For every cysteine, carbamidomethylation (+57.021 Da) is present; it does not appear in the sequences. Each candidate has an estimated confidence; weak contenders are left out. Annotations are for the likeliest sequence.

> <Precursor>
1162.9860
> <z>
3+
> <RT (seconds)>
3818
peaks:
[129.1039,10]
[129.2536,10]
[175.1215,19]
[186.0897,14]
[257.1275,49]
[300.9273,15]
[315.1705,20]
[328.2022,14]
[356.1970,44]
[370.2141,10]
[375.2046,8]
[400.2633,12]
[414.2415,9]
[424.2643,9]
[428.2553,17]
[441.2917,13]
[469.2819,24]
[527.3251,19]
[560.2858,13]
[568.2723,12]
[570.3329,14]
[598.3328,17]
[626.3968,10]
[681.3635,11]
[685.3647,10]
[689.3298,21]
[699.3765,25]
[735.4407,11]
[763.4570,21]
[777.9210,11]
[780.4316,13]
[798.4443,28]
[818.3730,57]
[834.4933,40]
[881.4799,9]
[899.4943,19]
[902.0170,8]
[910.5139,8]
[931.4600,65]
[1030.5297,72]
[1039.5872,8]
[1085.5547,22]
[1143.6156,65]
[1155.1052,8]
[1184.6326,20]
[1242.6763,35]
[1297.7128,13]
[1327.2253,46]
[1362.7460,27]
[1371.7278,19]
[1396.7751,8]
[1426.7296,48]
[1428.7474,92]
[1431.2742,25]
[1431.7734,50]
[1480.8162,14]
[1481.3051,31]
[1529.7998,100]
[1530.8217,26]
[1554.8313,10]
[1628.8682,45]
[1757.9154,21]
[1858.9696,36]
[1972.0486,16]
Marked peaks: y1 (175.1215) | b3 (315.1705) | a4 (400.2633) | internal SNIV (414.2415) | b4 (428.2553) | b5 (527.3251) | b6 (626.3968) | b7 (763.4570) | y13^2+ (777.9210) | b8 (834.4933) | b17^2+ (910.5139) | y23^2+ (1327.2253) | y24^2+ (1362.7460) | y12 (1426.7296) | y25^2+ (1431.2742) | y25^2+ isotope (1431.7734) | y26^2+ (1480.8162) | y26^2+ isotope (1481.3051) | y13 (1554.8313)
Hits:
1. LSNIVVHAPYIINLGNTIKPENFGFATQFLR 90%
Modifications: none
Chemical formula: C163H252N42O43
Monoisotopic mass: 3485.8823 Da
Error: +15.4 ppm
Explained intensity: 27%
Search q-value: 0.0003
Neutral mass: 3485.936 Da
Stretches of unproven order: L1-N3, P9-T17, P20-L30

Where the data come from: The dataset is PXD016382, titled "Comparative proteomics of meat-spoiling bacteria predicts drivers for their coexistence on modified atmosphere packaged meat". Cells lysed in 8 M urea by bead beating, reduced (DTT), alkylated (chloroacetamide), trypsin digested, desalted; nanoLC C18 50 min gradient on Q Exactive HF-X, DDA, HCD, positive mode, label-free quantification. Sample details: material: bacterial cells; medium: meat simulation medium; time: exponential growth phase. Proteolysis was carried out with trypsin. These are HCD spectra acquired on Q Exactive HF-X.